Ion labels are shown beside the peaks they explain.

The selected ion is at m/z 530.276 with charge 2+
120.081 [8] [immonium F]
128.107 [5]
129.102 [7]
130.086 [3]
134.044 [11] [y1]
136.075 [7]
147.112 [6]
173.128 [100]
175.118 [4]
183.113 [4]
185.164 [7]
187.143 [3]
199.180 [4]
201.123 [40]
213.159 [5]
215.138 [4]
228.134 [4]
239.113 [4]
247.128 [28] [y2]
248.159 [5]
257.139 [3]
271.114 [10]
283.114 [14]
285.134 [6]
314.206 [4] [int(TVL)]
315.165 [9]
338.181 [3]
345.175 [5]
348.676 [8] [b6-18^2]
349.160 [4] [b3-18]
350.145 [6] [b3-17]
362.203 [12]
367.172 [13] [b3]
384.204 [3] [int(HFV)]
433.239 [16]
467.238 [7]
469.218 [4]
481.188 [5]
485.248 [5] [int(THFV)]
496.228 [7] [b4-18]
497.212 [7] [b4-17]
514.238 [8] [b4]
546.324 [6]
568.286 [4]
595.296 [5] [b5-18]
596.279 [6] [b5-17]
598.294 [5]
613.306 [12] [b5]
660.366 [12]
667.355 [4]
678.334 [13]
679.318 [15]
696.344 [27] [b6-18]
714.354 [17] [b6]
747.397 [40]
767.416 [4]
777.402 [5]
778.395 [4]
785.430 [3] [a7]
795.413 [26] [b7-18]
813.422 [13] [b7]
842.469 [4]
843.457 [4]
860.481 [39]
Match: QTHFVTVLD
Confidence: firm
Other possibilities: none
Theoretical neutral mass: 1058.5397 Da; Share of listed intensity explained: 32%; Cleavages seen: 6 of 8; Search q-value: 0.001; Taxon: Saccharomyces cerevisiae; Neutral mass: 1058.537 Da; Residues whose order the peaks leave open: Q1-H3

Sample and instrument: Sample from Saccharomyces cerevisiae. Sample conditions: strain: BY4742 derivative; material: purified oligosaccharyltransferase complex; genotype: OST3 complex only (ost6 deletion, OST3 overexpression, OST4-1D4 tag); extract: tryptic peptides, EndoH deglycosylated. The peptides result from digestion with trypsin. Mass spectrometer: Q Exactive. Fragmentation method: HCD.